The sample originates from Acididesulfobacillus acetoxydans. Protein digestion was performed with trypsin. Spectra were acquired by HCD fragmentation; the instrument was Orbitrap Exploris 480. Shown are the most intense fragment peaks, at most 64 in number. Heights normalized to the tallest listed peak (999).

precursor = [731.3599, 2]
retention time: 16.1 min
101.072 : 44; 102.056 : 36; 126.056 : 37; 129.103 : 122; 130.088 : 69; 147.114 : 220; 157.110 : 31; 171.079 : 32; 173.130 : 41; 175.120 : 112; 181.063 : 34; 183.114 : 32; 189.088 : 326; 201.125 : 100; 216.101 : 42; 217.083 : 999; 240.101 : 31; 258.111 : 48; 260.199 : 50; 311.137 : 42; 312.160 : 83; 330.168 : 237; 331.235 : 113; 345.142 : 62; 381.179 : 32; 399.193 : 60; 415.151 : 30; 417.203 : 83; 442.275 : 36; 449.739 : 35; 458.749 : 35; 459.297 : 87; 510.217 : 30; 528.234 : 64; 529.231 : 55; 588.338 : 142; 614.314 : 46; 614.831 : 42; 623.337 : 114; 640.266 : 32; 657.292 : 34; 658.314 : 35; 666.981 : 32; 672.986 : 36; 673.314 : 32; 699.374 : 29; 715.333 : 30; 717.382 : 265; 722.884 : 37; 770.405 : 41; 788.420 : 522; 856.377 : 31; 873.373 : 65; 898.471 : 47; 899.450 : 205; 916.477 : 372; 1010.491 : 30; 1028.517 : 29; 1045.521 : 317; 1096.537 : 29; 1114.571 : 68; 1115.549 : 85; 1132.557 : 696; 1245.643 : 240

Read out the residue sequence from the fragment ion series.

The precursor has m/z 731.3599 and charge 2+, which gives a neutral mass of 1460.705 Da.

y series from the C-terminal end, starting value H2O + H+ (19.018):
y1 147.114: +128.096 = K
y2 260.199: +113.085 = L/I
y3 331.235: +71.036 = A
y4 459.297: +128.062 = Q
y5 588.338: +129.041 = E
y6 717.382: +129.044 = E
y7 788.420: +71.038 = A
y8 916.477: +128.057 = Q
y9 1045.521: +129.044 = E
y10 1132.557: +87.036 = S
y11 1245.643: +113.086 = L/I
From the final y ion to the whole peptide (MH+): 216.07 = a gap, perhaps D + T, or E + S

From the N-terminus, the b series, with one proton (1.007) as its origin:
b2 217.083: +216.076 = a gap, perhaps C + L/I, or D + T, or E + S
b3 330.168: +113.085 = L/I
b4 417.203: +87.035 = S

So far the sequence reads [216.076 Da]LSEQAEEQALK, with masses in place of the unread parts. L = Leu or Ile.

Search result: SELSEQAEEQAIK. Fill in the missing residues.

Gap 216.076 -> SE (216.075)
The whole peptide comes to 1460.699 Da, against 1460.705 measured.

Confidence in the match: secure, 99%
Ion assignments:
147.114 → y1
260.199 → y2
331.235 → y3
459.297 → y4
588.338 → y5
717.382 → y6
788.420 → y7
916.477 → y8
458.749 → y8 2+
1045.521 → y9
1132.557 → y10
1245.643 → y11
217.083 → b2
330.168 → b3
417.203 → b4
129.103 → y1-H2O
130.088 → y1-NH3
442.275 → y4-NH3
699.374 → y6-H2O
770.405 → y7-H2O
898.471 → y8-H2O
899.450 → y8-NH3
449.739 → y8-H2O 2+
614.314 → y11-H2O 2+
312.160 → b3-H2O
399.193 → b4-H2O
528.234 → b5-H2O
856.377 → b8-H2O
189.088 → a2
173.130 → internal LS-CO
183.114 → internal LS-H2O
201.125 → internal LS
240.101 → internal EQ-H2O
258.111 → internal EQ
345.142 → internal SEQ
101.072 → Imm-Q
102.056 → Imm-E